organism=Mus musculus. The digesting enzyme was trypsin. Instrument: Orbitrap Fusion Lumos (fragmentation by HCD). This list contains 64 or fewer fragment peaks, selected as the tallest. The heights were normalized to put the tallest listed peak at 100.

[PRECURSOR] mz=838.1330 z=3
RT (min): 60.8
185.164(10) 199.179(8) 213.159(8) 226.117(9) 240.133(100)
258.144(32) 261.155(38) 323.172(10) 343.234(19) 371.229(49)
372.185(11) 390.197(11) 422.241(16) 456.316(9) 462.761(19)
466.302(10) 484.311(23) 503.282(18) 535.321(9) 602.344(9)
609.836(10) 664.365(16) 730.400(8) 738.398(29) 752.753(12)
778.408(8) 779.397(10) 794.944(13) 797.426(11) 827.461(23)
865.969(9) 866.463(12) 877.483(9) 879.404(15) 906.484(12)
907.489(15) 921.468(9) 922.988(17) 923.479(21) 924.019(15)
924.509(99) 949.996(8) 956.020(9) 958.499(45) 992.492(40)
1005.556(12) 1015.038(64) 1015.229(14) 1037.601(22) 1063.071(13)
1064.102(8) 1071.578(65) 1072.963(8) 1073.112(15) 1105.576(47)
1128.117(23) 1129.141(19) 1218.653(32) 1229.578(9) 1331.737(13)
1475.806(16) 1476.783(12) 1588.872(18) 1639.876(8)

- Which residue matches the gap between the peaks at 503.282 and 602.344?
  Subtraction gives 99.062, which matches the residue mass of valine (V) (99.068).

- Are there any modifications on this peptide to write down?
  No.

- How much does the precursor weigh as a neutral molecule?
  The m/z less the proton mass (1.00728), all multiplied by 3, is 2511.377 Da.

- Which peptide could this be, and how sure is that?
  GTVIIIANHGDRIDIPPGAVLENK - 99%

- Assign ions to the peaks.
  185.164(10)[VI-CO internal] 199.179(8)[?] 213.159(8)[VI internal] 226.117(9)[PGA internal] 240.133(100)[b3-H2O]
258.144(32)[b3] 261.155(38)[y2] 323.172(10)[PPGA internal] 343.234(19)[a4] 371.229(49)[b4]
372.185(11)[y3-H2O] 390.197(11)[y3] 422.241(16)[PPGAV internal] 456.316(9)[a5] 462.761(19)[y9²⁺]
466.302(10)[b5-H2O] 484.311(23)[b5] 503.282(18)[y4] 535.321(9)[PPGAVL internal] 602.344(9)[y5]
609.836(10)[?] 664.365(16)[?] 730.400(8)[y7] 738.398(29)[b14²⁺] 752.753(12)[?]
778.408(8)[?] 779.397(10)[?] 794.944(13)[b15²⁺] 797.426(11)[y15²⁺] 827.461(23)[y8]
865.969(9)[y16²⁺] 866.463(12)[y16²⁺ M+1] 877.483(9)[?] 879.404(15)[?] 906.484(12)[?]
907.489(15)[y9-NH3] 921.468(9)[?] 922.988(17)[y17²⁺] 923.479(21)[?] 924.019(15)[?]
924.509(99)[y9] 949.996(8)[y18-NH3²⁺] 956.020(9)[b19²⁺] 958.499(45)[y18²⁺] 992.492(40)[?]
1005.556(12)[b20²⁺] 1015.038(64)[y19²⁺] 1015.229(14)[?] 1037.601(22)[y10] 1063.071(13)[y20-NH3²⁺]
1064.102(8)[?] 1071.578(65)[y20²⁺] 1072.963(8)[?] 1073.112(15)[?] 1105.576(47)[?]
1128.117(23)[y21²⁺] 1129.141(19)[?] 1218.653(32)[?] 1229.578(9)[?] 1331.737(13)[?]
1475.806(16)[b14] 1476.783(12)[?] 1588.872(18)[b15] 1639.876(8)[?]

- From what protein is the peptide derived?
  UTP--glucose-1-phosphate uridylyltransferase (Ugp2, Q91ZJ5), residues 474 to 497.

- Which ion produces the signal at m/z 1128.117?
  That's y21²⁺ at m/z 1128.117, in other words the last 21 residues (IIIANHGDRIDIPPGAVLENK), charge 2+.